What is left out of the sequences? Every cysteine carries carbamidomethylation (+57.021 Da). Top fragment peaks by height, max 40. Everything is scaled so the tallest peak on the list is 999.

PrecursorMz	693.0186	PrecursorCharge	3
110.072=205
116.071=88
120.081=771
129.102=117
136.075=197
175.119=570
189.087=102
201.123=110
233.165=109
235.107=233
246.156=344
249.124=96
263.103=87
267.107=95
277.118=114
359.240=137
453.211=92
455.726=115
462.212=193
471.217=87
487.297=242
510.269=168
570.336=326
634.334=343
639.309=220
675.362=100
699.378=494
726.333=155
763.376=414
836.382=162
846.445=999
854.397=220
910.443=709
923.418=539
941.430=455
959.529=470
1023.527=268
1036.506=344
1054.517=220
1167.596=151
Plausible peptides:
#1 STAIHESQSLLFEM(+15.99)QLAR: 99%
Chemical formula: C89H145N25O30S | Calculated monoisotopic mass: 2076.0310 Da | Precursor error: +1.4 ppm | Explained intensity: 91% | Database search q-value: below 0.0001 | Neutral mass: 2076.034 Da | Order not shown by the fragments: S1-T2, A3-H5
Peak identities: 110.072 [imm. H]; 120.081 [imm. F]; 175.119 [y1]; 189.087 [b2]; 201.123 [int SL]; 246.156 [y2]; 249.124 [int FE-CO]; 267.107 [int HE]; 277.118 [int FE]; 359.240 [y3]; 455.726 [y7 2+]; 462.212 [b9-H2O 2+]; 471.217 [b9 2+]; 487.297 [y4]; 510.269 [b5]; 570.336 [y5-CH4SO]; 634.334 [y5]; 639.309 [b6]; 699.378 [y6-CH4SO]; 726.333 [b7]; 763.376 [y6]; 836.382 [b8-H2O]; 846.445 [y7-CH4SO]; 854.397 [b8]; 910.443 [y7]; 923.418 [b9-H2O]; 941.430 [b9]; 959.529 [y8-CH4SO]; 1023.527 [y8]; 1036.506 [b10-H2O]; 1054.517 [b10]; 1167.596 [b11]

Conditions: Digestion protease: trypsin. Instrument and fragmentation method: Q Exactive, HCD.